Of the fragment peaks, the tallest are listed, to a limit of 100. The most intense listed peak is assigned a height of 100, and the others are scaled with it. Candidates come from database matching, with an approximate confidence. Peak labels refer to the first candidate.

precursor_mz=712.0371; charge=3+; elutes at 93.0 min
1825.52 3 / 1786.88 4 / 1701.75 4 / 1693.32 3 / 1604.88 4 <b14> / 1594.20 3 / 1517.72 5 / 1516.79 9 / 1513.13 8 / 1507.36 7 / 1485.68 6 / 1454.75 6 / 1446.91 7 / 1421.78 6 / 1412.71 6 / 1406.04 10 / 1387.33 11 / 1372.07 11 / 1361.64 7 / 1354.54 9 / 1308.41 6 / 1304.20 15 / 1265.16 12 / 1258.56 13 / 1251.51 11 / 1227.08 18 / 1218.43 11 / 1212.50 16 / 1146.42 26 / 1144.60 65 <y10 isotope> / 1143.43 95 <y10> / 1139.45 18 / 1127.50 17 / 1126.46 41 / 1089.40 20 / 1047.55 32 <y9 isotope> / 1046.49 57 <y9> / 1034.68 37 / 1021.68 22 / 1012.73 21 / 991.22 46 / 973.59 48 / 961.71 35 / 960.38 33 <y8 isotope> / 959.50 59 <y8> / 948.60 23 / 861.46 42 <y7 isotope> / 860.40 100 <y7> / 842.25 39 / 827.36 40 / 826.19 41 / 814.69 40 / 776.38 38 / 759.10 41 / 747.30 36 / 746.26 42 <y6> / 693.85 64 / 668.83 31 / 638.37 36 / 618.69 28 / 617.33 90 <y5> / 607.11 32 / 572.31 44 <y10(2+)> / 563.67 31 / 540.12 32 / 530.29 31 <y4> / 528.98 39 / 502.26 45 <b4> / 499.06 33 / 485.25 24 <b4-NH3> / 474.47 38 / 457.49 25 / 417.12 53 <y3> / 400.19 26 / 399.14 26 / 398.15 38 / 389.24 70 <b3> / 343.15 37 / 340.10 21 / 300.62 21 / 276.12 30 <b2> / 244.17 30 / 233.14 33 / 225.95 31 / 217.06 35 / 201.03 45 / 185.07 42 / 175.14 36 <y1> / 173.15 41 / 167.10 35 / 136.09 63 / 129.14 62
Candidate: QFLILNDFPSVNESINQR (0.99)
Modifications: none; Matched intensity: 34%; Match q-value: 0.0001; Residues whose order the peaks leave open: Q1-F2, L5-F8, N16-Q17

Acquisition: Origin (species): Xenopus laevis. Conditions of this sample: material: egg extract; extract: biotinylated H3.3 N-terminal tail peptide pull-down, streptavidin beads. Proteins were proteolysed with trypsin. Fragmentation: HCD; instrument: Orbitrap Fusion. Fragment m/z values are accurate only to about 0.5.